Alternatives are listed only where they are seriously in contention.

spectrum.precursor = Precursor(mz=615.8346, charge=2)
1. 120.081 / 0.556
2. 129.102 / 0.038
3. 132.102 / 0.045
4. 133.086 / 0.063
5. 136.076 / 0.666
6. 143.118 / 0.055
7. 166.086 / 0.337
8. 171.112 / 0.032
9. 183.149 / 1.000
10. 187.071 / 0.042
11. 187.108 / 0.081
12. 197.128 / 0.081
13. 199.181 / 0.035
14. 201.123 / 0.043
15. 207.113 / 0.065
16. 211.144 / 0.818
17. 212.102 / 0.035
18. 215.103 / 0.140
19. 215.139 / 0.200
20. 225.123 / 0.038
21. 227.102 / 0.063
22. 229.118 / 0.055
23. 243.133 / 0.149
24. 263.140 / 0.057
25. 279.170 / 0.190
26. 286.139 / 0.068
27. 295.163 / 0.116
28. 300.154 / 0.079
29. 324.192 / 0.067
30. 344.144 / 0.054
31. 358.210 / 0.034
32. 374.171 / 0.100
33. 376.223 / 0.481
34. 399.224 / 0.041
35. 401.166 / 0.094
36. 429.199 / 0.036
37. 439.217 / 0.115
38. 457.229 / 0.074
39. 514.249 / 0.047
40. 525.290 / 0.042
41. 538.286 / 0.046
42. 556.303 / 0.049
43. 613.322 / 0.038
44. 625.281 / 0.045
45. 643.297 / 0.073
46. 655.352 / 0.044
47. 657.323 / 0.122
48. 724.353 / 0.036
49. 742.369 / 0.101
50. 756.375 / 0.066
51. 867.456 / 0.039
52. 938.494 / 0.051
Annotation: 120.081 Imm-F | 376.223 y3 | 166.086 y1 | 215.139 a2 | 279.170 y2 | 243.133 b2 | 439.217 b4-H2O | 742.369 b7 | 401.166 internal DVEG | 300.154 internal EGI | 457.229 b4 | 286.139 internal VEG | 324.192 b3-H2O | 344.144 internal DVE | 556.303 b5 | 538.286 b5-H2O | 399.224 internal VEGI | 225.123 b2-H2O | 724.353 b7-H2O | 358.210 y3-H2O
Possible sequences:
1. ELVDVEGIPLF (99%)
Modifications: none | Theoretical neutral mass: 1229.6544 Da | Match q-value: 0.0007 | Organism: Mus musculus | Cleavage: one end was not made by the enzyme | Order not shown by the fragments: E1-L2, V3-D4, E6-G7

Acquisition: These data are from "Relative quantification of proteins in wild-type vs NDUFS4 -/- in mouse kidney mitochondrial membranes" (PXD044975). Derived from Mus musculus. Sample details: material: kidney mitochondrial membranes; genotype: Ndufs4 knockout (-/-); health: Leigh syndrome model; time: age 4-5 weeks. The peptides result from digestion with trypsin. Spectra were acquired by HCD fragmentation; the instrument was Q Exactive HF.